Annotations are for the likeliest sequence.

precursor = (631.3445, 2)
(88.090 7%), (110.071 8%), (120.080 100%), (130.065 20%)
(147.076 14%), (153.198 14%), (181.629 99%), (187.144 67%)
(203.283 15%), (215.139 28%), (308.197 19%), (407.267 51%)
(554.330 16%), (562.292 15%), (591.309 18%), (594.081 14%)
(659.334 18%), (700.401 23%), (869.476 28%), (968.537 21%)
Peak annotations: 147.076: y2 | 700.401: y7 | 215.139: b2 | 562.292: b5 | 659.334: b6 | 869.476: b8 | 968.537: b9 | 187.144: a2 | 308.197: PPI internal | 407.267: PPIV internal | 554.330: PPIVF internal | 120.080: imm F
Call: TIEAFPPIVFAG
Estimated confidence: 0.99
Formula: C62H92N12O16
Calculated monoisotopic mass: 1260.6754 Da
Mass error: -0.8 ppm
Bond coverage: 6 of 11
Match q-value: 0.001
Observed mass: 1260.674 Da
Peptide ends: one end was not made by the enzyme
Stretches of unproven order: T1-I2, E3-F5, P7-I8, A11-G12

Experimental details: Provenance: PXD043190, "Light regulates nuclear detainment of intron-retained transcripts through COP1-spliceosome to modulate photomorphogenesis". The sample is from Arabidopsis thaliana. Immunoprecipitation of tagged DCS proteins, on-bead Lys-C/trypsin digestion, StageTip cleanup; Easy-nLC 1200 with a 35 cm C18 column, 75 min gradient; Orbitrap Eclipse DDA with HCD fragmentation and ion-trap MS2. Experimental condition: genotype: DCS1 overexpression (YFP tag); treatment: immunoprecipitation bait DCS1 (YFP tag). Protease used: trypsin. The data were collected using HCD fragmentation.